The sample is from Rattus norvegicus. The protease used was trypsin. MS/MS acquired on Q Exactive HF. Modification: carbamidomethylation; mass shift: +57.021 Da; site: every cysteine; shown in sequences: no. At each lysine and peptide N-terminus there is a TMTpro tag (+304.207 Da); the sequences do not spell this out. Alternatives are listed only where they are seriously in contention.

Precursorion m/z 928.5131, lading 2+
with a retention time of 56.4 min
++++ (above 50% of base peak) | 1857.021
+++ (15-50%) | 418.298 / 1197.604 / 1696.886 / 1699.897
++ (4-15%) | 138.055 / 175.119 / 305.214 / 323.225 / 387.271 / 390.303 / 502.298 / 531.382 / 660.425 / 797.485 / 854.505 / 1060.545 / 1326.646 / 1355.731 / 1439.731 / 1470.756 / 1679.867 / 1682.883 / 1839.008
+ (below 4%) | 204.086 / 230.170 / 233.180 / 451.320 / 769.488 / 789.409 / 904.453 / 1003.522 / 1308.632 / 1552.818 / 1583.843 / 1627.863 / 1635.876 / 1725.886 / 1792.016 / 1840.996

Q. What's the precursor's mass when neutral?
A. Taking the proton mass 1.00728 off the m/z and then multiplying by 2 gives 1855.012 Da.

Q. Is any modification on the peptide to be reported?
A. No, none.

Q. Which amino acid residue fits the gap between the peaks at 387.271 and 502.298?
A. The distance between the peaks is 115.027, which fits the residue mass of aspartate (D), 115.027.

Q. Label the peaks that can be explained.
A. 175.119 is y1 +R, 387.271 is y3 +LV, 502.298 is y4 +D, 789.409 is y7 +TAD, 418.298 is b1 +L, 531.382 is b2 +I, 660.425 is b3 +E, 797.485 is b4 +H, 854.505 is b5 +G, 390.303 is a1, 769.488 is a4, 305.214 is cleaved tag

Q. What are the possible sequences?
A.
#1 LIEHGVNTADDLVR	99%

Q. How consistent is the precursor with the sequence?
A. The mass error is -0.4 ppm, as the calculated m/z is 928.5135.

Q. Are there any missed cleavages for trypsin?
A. No missed cleavages.